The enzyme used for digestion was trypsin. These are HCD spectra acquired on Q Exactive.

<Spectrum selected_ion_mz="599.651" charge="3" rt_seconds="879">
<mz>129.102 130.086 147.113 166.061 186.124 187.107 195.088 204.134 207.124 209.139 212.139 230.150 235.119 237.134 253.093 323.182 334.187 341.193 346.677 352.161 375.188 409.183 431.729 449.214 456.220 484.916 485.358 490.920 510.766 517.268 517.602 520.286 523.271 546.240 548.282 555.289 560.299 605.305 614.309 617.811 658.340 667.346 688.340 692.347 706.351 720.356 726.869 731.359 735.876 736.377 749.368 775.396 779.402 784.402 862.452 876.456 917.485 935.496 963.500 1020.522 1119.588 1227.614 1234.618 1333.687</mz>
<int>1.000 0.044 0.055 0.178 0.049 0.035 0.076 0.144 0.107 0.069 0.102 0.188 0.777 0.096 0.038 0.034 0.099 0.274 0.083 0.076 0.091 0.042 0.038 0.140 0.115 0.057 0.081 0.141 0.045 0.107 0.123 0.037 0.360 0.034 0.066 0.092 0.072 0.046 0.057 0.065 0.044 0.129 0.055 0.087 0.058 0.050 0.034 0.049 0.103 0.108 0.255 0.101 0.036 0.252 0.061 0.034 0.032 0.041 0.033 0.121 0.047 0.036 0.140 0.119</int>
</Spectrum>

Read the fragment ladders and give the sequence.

With a charge of 3+, the precursor at m/z 599.651 amounts to 1795.931 Da as a neutral molecule.

Series: y; read from: C-terminus; start: water plus a proton (19.018):
y1 147.113: +128.095 = K
y2 204.134: +57.021 = G
y3 341.193: +137.059 = H
y4 456.220: +115.027 = D
y5 555.289: +99.069 = V
y6 692.347: +137.058 = H
y7 749.368: +57.021 = G
y8 862.452: +113.084 = L/I
y9 963.500: +101.048 = T
y10 1020.522: +57.022 = G
y11 1119.588: +99.066 = V
y12 1234.618: +115.030 = possibly D
y13 1333.687: +99.069 = V
From the final y ion to the full peptide (MH+): 463.25 = an open gap

Starting from a proton (1.007), the b series reads from the N-terminus:
b2 230.150: +229.143 = a gap (could be K + T, in either order)
b? 935.496: +705.346 = an open gap

From b 230.150, y 1333.687 and the neutral mass: 234.11 = a gap (could be A + Y, or F + S, or H + P, in either order)

From these steps alone: <gap 229.143><gap 234.11>V<gap 115.030>VGTLGHVDHGK. Mass does not tell L from I, so L stands for either.

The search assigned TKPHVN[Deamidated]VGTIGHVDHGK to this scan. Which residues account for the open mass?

TK accounts for the 229.143 gap (calc. 229.143).
PH accounts for the 234.11 gap (calc. 234.112).
N[Deamidated] accounts for the 115.030 gap (calc. 115.027).
Whole peptide: calculated 1795.933 Da, measured 1795.931.

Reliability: 99%
Identified fragments: y1 = 147.113 | y2 = 204.134 | y3 = 341.193 | y4 = 456.220 | y5 = 555.289 | y6 = 692.347 | y6^2+ = 346.677 | y7 = 749.368 | y7^2+ = 375.188 | y8 = 862.452 | y8^2+ = 431.729 | y9 = 963.500 | y10 = 1020.522 | y10^2+ = 510.766 | y11 = 1119.588 | y11^2+ = 560.299 | y12 = 1234.618 | y12^2+ = 617.811 | y13 = 1333.687 | y13^2+ = 667.346 | y14^2+ = 735.876 | y14^3+ = 490.920 | y15^2+ = 784.402 | y15^3+ = 523.271 | b2 = 230.150 | b9 = 935.496 | y1-H2O = 129.102 | y1-NH3 = 130.086 | y2-H2O = 186.124 | y2-NH3 = 187.107 | y3-H2O = 323.182 | y7-H2O = 731.359 | y13-H2O^2+ = 658.340 | y14-H2O^2+ = 726.869 | y15-H2O^2+ = 775.396 | b2-H2O = 212.139 | b9-H2O = 917.485 | GH internal = 195.088 | PH-CO internal = 207.124 | HV-CO internal = 209.139 | PH internal = 235.119 | HV internal = 237.134 | DH internal = 253.093 | PHV internal = 334.187 | HVN[Deamidated] internal = 352.161 | GHVD internal = 409.183 | PHVN[Deamidated] internal = 449.214 | PHVN[Deamidated]V internal = 548.282 | PHVN[Deamidated]VG internal = 605.305 | y14^2+ isotope = 736.377